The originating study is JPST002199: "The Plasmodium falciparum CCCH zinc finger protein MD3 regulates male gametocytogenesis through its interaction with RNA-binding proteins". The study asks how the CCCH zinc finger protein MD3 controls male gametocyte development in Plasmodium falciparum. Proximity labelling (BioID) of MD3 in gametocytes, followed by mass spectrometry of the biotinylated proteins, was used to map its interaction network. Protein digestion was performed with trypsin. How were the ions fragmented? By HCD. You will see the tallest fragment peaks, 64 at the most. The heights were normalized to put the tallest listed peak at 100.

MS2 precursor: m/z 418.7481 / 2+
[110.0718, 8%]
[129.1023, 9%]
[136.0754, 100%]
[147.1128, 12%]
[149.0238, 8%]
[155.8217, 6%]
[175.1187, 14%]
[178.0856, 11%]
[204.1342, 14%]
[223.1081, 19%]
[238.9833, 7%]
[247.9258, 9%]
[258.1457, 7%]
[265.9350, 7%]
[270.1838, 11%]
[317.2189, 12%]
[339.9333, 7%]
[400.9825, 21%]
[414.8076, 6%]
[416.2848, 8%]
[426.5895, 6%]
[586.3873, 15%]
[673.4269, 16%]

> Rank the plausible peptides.
YSGIVIGK
Est. probability: 99%
Close rivals: -

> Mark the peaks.
129.1023 y1-18, 136.0754 Y immonium, 147.1128 y1, 204.1342 y2, 223.1081 a2, 258.1457 internal-SGI, 270.1838 internal-GIV, 317.2189 y3, 416.2848 y4, 586.3873 y6, 673.4269 y7

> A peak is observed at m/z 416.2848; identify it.
m/z 416.2848 is assigned as y4, that is, the last 4 residues (VIGK), charge 1+.